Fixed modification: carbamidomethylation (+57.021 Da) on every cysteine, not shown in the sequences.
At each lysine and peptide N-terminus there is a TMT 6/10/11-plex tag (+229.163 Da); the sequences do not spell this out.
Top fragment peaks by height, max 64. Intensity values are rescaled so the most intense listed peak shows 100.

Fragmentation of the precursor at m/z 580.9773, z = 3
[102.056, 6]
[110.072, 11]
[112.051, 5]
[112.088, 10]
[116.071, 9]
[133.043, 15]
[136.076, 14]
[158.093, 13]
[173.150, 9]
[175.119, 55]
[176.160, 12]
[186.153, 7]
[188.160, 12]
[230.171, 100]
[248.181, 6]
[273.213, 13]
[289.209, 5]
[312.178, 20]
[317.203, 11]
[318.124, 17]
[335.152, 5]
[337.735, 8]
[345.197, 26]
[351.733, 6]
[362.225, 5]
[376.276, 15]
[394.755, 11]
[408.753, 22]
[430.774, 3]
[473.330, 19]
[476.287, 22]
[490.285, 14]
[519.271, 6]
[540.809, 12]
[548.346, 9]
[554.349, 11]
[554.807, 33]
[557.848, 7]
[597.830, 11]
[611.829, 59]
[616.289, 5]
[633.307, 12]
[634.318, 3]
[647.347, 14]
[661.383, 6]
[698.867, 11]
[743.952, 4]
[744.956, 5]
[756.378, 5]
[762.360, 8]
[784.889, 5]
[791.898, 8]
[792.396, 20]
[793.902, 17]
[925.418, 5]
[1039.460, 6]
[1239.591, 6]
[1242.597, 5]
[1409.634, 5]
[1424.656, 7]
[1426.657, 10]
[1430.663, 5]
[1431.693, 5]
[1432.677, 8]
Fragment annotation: {"y1 +R": 175.119, "y2 +C": 335.152, "y4 +AL": 519.271, "y5 +N": 633.307, "y6 +E": 762.360, "y7 +Y": 925.418, "y8 +N": 1039.460, "y9^2+ +K": 698.867, "b1 +D": 345.197, "b2^2+ +K": 351.733, "b3^2+ +N": 408.753, "b4^2+ +Y": 490.285, "b5^2+ +E": 554.807, "b6^2+ +N": 611.829, "b7^2+ +A": 647.347, "y1-NH3": 158.093, "y2-NH3": 318.124, "y5-NH3": 616.289, "a1": 317.203, "imm. E": 102.056, "imm. R-NH3": 112.088, "imm. C(cam)": 133.043, "imm. Y": 136.076, "whole tag": 230.171}
Hits:
1. DKNYENALCR	firm, 99%
PTMs: only the fixed ones; Calculated monoisotopic mass: 1739.9030 Da; Error: +4.0 ppm; Share of listed intensity explained: 56%; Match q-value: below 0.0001; Protein match: Cytochrome c oxidase assembly protein COX19 (Cox19, Q8K0C8); Species: Mus musculus; Neutral mass: 1739.910 Da; Residues whose order the peaks leave open: none

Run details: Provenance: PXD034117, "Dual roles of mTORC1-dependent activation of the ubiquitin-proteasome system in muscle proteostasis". The sample material stems from Mus musculus. Conditions of this sample: material: skeletal muscle. Protease: trypsin. Mass spectrometer used: Q Exactive HF.